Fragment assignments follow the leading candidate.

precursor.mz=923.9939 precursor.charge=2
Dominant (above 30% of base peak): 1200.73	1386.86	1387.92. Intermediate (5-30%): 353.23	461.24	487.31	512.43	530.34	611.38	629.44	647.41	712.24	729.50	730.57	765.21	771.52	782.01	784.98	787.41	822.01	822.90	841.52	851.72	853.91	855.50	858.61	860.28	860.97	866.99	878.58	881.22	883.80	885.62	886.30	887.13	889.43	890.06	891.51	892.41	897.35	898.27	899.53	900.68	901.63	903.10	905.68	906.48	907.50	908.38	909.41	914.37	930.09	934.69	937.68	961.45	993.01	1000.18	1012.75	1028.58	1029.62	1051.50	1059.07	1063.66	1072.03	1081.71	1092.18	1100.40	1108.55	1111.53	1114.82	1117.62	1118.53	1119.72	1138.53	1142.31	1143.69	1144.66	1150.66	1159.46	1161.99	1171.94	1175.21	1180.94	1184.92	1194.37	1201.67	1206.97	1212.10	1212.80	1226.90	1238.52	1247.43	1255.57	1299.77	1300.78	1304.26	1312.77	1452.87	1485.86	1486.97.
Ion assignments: 461.24 -> b4, 487.31 -> y4, 530.34 -> b5-H2O, 629.44 -> b6-H2O, 647.41 -> b6, 729.50 -> y6, 730.57 -> y6 M+1, 899.53 -> y8, 900.68 -> y8 M+1, 1028.58 -> y9, 1143.69 -> y10, 1200.73 -> y11, 1201.67 -> y11 M+1, 1299.77 -> y12, 1300.78 -> y12 M+1, 1386.86 -> y13, 1387.92 -> y13 M+1, 1485.86 -> y14
Peptide matches:
- M[+15.9949]TIVSVGDEGIIEQIVK [99%]
PTMs: oxidation on M1
Elemental formula: C80H139N19O28S
Mass error: -1.4 ppm
Intensity explained: 34%
Bond coverage: 9 of 16
Measured neutral mass: 1845.973 Da
Residues the ladder does not order: M1-I3, G10-I11, I12-E13, Q14-K17

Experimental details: Organisms in this study: Bathymodiolus thermophilus and Bathymodiolus azoricus. Recorded for this sample: material: gill tissue. The enzyme used for digestion was trypsin. MS2 resolution: low (0.5 m/z tolerance).